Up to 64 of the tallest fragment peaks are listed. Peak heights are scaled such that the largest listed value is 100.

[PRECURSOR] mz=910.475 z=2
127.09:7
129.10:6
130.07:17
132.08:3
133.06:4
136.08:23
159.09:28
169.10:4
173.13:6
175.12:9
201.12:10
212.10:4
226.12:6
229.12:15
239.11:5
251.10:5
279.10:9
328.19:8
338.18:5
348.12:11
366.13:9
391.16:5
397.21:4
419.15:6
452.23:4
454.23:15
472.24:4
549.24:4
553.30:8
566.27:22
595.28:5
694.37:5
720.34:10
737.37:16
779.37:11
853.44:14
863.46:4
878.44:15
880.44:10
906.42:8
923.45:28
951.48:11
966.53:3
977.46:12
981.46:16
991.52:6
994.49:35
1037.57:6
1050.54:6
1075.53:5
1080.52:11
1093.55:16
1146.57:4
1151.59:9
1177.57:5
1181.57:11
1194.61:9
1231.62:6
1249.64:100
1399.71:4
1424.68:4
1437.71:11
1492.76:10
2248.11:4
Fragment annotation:
mz,ion
853.44,y8+
966.53,y9+
1037.57,y10+
1249.64,y12+
1492.76,y15+
229.12,b2+
328.19,b3+
472.24,b5+
129.10,y1-H2O+
1231.62,y12-H2O+
454.23,b5-H2O+
553.30,b6-H2O+
1093.55,b12-H2O+
1194.61,b13-H2O+
201.12,a2+
397.21,internal PDAL
136.08,Imm-Y
Potential peptides: {"DLVGSVPDALGSTANYLK": 0.90}
Chemical formula: C80H130N20O28 | Calculated mass: 1818.9363 Da | Share of listed intensity explained: 37% | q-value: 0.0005

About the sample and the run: The sample derives from Pseudomonas aeruginosa BWHPSA046. Sample details: strain: PAO1; material: total cell lysate; extract: streptavidin enrichment of desthiobiotin-clicked proteins. Proteolytic enzyme: trypsin. The mass spectrometer was Q Exactive Plus. Fragments with a clear isotope pattern were recalculated as singly charged ions.